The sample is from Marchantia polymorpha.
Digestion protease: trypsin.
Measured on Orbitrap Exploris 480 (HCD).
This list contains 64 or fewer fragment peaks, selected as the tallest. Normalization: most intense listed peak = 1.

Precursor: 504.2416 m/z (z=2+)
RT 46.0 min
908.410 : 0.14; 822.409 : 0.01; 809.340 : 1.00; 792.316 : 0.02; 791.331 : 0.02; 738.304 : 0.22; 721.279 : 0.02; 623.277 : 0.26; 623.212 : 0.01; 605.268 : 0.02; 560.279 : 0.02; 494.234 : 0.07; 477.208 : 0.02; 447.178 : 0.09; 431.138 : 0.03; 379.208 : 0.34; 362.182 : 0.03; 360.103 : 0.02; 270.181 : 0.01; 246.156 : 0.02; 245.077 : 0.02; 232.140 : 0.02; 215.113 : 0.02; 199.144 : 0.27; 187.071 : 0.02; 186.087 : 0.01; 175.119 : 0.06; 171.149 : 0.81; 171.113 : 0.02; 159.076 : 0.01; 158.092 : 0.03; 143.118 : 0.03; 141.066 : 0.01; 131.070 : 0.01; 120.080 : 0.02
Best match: VVADEDFGR
How sure: 99%
Formula: C43H66N12O16
Matched intensity: 95%
Bond coverage: 8 of 8
Peptide ends: one end was not made by the enzyme
Residues the ladder does not order: none
Annotation: 120.08 immonium F | 143.12 internal VA-CO | 158.09 y1-NH3 | 159.08 internal AD-CO | 171.11 internal VA | 171.15 a2 | 175.12 y1 | 187.07 internal AD | 199.14 b2 | 215.11 y2-NH3 | 232.14 y2 | 245.08 internal DE | 270.18 b3 | 360.10 internal DED | 362.18 y3-NH3 | 379.21 y3 | 431.14 internal ADED | 477.21 y4-NH3 | 494.23 y4 | 605.27 y5-H2O | 623.28 y5 | 721.28 y6-NH3 | 738.30 y6 | 791.33 y7-H2O | 792.32 y7-NH3 | 809.34 y7 | 908.41 y8